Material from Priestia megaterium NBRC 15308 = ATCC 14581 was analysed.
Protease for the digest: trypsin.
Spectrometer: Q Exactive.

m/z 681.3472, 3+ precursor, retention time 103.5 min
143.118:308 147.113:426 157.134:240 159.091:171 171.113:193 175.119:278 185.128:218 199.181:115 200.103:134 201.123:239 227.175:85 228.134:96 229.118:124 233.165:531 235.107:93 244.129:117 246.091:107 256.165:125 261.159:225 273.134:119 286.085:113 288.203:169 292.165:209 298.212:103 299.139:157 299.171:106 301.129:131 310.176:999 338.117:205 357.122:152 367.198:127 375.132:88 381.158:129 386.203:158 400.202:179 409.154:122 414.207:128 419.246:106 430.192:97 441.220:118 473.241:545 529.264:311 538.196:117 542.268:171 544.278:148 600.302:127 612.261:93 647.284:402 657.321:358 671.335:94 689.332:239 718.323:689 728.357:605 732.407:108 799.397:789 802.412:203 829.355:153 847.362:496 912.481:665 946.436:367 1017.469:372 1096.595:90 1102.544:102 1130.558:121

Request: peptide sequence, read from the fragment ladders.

Given a precursor m/z of 681.3472 and a charge of 3+, the neutral mass equals 2041.020 Da.

Beginning at water plus a proton (19.018), read the y ions from the C-terminus:
y1 147.113: +128.095 = K
y2 310.176: +163.063 = Y
y3 473.241: +163.065 = Y
y4 544.278: +71.037 = A
y5 647.284: +103.006 = C
y6 718.323: +71.039 = A
y7 847.362: +129.039 = E
y8 946.436: +99.074 = V
y9 1017.469: +71.033 = A
y10 1130.558: +113.089 = L/I
Last y ion to whole peptide (MH+): 911.47 = a stretch that the mass alone does not identify

The b ladder begins at 1.007 (a proton) and is read from the N-terminus:
b2 244.129: +243.122 = perhaps D + K, or R + S (order unknown)
b ion 430.192: +186.063 = perhaps W, or A + D, or E + G (order unknown)
b ion 529.264: +99.072 = V
b ion 657.321: +128.057 = Q
b ion 728.357: +71.036 = A
b ion 799.397: +71.040 = A
b ion 912.481: +113.084 = L/I
b ion 1096.595: +184.114 = perhaps A + L/I (order unknown)

Reading, N- to C-terminus: (243.122 Da)(186.063 Da)VQAALLAVEACAYYK (unresolved stretches are given as masses). L stands for leucine or isoleucine, which have the same mass.

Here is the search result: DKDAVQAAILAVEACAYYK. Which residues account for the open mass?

243.122 = DK (calculated 243.122)
186.063 = DA (calculated 186.064)
The peptide's calculated mass is 2041.019 Da.

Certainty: 99%
Fragment assignments: 310.176 is y2; 799.397 is b8; 718.323 is y6; 912.481 is b9; 728.357 is b7; 473.241 is y3; 847.362 is y7; 147.113 is y1; 647.284 is y5; 1017.469 is y9; 946.436 is y8; 657.321 is b6; 529.264 is b5; 143.118 is AV-CO internal; 157.134 is AI-CO internal; 201.123 is VE-CO internal; 185.128 is AI internal; 292.165 is y2-H2O; 338.117 is CAY internal; 171.113 is AV internal; 400.202 is b8(2+); 829.355 is y7-H2O; 544.278 is y4; 200.103 is QA internal; 256.165 is AAI internal; 229.118 is VE internal; 409.154 is ACAY internal; 1130.558 is y10; 244.129 is b2; 199.181 is IL-CO internal; 246.091 is ACA internal; 299.171 is AVQ internal; 298.212 is AIL internal; 430.192 is b4; 228.134 is VQ internal; 235.107 is AY internal; 1096.595 is b11; 375.132 is EACA internal; 227.175 is IL internal
Probable co-eluting peptide: IFNWLFTMYK (2+), giving 261.159 is b2; 441.220 is y3; 542.268 is y4; 689.332 is y5; 802.412 is y6; 1102.544 is y8